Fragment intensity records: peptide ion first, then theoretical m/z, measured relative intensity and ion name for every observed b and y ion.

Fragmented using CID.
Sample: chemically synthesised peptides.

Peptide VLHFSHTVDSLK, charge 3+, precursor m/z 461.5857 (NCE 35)
213.160 8 b2
347.229 17 y3
350.219 8 b3
361.193 4 b6^2
411.716 12 b7^2
443.735 29 y8^2
517.269 21 y9^2
518.764 17 b9^2
561.324 8 y5
562.280 4 b10^2
585.799 100 y10^2
642.341 12 y11^2
662.372 8 y6

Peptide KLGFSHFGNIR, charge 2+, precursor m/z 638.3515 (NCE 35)
288.203 9 y2
372.201 14 y6^2
415.717 9 y7^2
446.276 9 b4
459.267 41 y4
489.251 9 y8^2
517.762 95 y9^2
533.308 9 b5
551.296 5 b10^2
574.304 100 y10^2
606.336 95 y5
670.367 14 b6
743.395 36 y6
817.436 14 b7
830.427 64 y7
977.495 14 y8
1034.517 64 y9
1101.584 9 b10
1147.601 27 y10

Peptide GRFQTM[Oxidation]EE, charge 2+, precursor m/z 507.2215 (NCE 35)
148.060 5 y1
214.130 10 b2
277.103 18 y2
361.198 4 b3
369.174 5 b6^2
424.138 31 y3
433.695 24 b7^2
478.711 50 y7^2
489.257 100 b4
525.186 25 y4
590.305 20 b5
653.245 3 y5
737.340 57 b6
800.313 13 y6
866.383 39 b7

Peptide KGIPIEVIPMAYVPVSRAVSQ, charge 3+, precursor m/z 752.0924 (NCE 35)
234.108 5 y2
422.238 8 y8^2
471.772 1 y9^2
560.315 3 y5
575.339 4 b11^2
647.347 3 y6
656.870 22 b12^2
702.869 2 y13^2
706.405 46 b13^2
737.456 3 b7
804.465 2 b15^2
843.468 41 y8
847.981 2 b16^2
850.540 2 b8
926.032 4 b17^2
942.537 3 y9
961.550 10 b18^2
1011.084 100 b19^2
1054.600 22 b20^2
1063.588 1 y20^2
1149.670 2 b11
1312.733 2 b12
1411.802 3 b13

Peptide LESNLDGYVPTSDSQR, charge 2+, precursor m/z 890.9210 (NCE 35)
390.210 4 y3
505.237 2 y4
557.293 2 b5
592.269 3 y5
672.320 5 b6
693.316 2 y6
769.858 3 y14^2
790.369 100 y7
991.473 31 b9
1052.501 3 y9
1109.522 12 y10
1189.573 1 b11
1224.549 11 y11
1337.633 2 y12
1391.633 1 b13

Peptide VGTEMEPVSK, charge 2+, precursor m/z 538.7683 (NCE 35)
234.145 10 y2
258.145 8 b3
333.213 1 y3
387.187 17 b4
430.266 59 y4
460.723 92 y8^2
489.234 6 y9^2
518.228 17 b5
559.309 49 y5
647.271 24 b6
690.349 100 y6
819.392 41 y7
843.392 15 b8
920.439 17 y8
930.424 7 b9
977.461 24 y9